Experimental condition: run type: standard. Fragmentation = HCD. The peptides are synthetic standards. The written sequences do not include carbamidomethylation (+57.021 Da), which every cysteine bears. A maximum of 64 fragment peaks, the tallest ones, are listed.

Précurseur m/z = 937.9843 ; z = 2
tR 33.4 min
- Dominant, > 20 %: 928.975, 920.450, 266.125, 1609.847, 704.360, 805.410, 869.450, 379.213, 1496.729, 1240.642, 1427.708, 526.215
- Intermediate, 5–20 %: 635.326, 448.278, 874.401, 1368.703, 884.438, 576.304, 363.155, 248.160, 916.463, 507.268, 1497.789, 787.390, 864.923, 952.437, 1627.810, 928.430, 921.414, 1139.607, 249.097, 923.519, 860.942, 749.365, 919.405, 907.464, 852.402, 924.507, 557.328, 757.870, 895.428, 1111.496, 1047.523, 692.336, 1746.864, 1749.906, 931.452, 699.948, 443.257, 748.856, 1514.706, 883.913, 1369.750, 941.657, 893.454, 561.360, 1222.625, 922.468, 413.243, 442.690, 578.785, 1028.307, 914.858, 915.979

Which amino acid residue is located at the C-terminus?
Lysine (K).

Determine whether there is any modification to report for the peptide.
None.

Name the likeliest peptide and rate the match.
HQIQQTSESFQLSITK (prob. 0.99)

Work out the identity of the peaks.
248.160 = y(2); 249.097 = b(2)-NH3; 266.125 = b(2); 379.213 = b(3); 448.278 = y(4); 507.268 = b(4); 561.360 = y(5); 635.326 = b(5); 748.856 = b(13)-H2O^2; 757.870 = b(13)^2; 860.942 = y(15)-NH3^2; 864.923 = b(15)^2; 869.450 = y(15)^2; 923.519 = y(8); 928.975 = prec-H2O^2; 952.437 = b(8); 1139.607 = y(10); 1222.625 = y(11)-H2O; 1240.642 = y(11); 1368.703 = y(12); 1427.708 = b(12); 1496.729 = b(13)-H2O; 1514.706 = b(13); 1609.847 = y(14); 1627.810 = b(14)

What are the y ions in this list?
y2, y4, y5, y8, y10, y11, y12, y14 and y15.

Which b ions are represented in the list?
b2, b3, b4, b5, b8, b12, b13, b14 and b15.

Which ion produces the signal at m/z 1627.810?
m/z 1627.810 is labelled b(14), which refers to the first 14 residues (HQIQQTSESFQLSI), charge 1+.